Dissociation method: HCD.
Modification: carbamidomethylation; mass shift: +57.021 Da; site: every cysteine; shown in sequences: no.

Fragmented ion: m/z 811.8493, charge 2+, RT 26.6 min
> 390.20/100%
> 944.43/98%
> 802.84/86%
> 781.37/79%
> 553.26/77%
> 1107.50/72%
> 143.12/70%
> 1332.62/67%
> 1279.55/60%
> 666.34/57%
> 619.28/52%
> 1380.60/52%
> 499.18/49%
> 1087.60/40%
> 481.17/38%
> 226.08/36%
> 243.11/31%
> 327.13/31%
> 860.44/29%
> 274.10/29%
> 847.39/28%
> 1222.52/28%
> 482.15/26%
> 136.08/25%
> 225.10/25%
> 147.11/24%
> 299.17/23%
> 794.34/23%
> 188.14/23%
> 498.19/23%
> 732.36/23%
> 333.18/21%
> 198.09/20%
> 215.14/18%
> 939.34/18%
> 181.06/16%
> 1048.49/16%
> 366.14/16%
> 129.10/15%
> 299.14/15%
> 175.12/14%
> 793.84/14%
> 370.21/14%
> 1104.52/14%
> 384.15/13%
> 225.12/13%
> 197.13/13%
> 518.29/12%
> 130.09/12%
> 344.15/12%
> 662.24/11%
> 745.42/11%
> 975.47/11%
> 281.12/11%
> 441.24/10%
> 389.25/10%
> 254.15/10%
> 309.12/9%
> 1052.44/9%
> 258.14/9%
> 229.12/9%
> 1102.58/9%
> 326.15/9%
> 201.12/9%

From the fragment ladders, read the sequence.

A precursor at m/z 811.8493 with charge 2+ means a neutral mass of 1621.684 Da.

y ions: C-terminus first, starting mass water plus a proton (19.018):
y1 147.11: +128.09 = K
y ion 333.18: +186.07 = perhaps W, or A + D, or E + G (order unknown)
y ion 390.20: +57.02 = G
y ion 553.26: +163.06 = Y
y ion 666.34: +113.08 = L/I
y ion 781.37: +115.03 = D
y ion 944.43: +163.06 = Y
y ion 1107.50: +163.07 = Y
y ion 1222.52: +115.02 = D
y ion 1279.55: +57.03 = G
y ion 1380.60: +101.05 = T
Step from the final y ion to the whole peptide (MH+): 242.09 = perhaps N + Q (order unknown)

b ions: N-terminus first, starting mass one proton (1.007):
b2 243.11: +242.10 = perhaps N + Q (order unknown)
b3 344.15: +101.04 = T

Putting the steps together: <242.10>TGDYYDLYG<186.07>K. This is not a full sequence. Read L as L or I.

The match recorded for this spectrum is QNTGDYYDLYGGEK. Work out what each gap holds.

242.10 = QN (calculated 242.102)
186.07 = GE (calculated 186.064)
The whole peptide comes to 1621.690 Da, against 1621.684 measured.

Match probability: 0.99
Fragment ions: 147.11 -> y1 | 333.18 -> y3 | 390.20 -> y4 | 553.26 -> y5 | 666.34 -> y6 | 781.37 -> y7 | 944.43 -> y8 | 1107.50 -> y9 | 1222.52 -> y10 | 1279.55 -> y11 | 1380.60 -> y12 | 243.11 -> b2 | 344.15 -> b3 | 129.10 -> y1-H2O | 130.09 -> y1-NH3 | 258.14 -> y2-H2O | 225.10 -> b2-H2O | 226.08 -> b2-NH3 | 326.15 -> b3-H2O | 327.13 -> b3-NH3 | 384.15 -> b4-NH3 | 498.19 -> b5-H2O | 499.18 -> b5-NH3 | 662.24 -> b6-NH3 | 939.34 -> b8-H2O | 1052.44 -> b9-H2O | 802.84 -> p-H2O++ | 201.12 -> int DL-CO | 229.12 -> int DL | 274.10 -> int TGD | 136.08 -> Imm-Y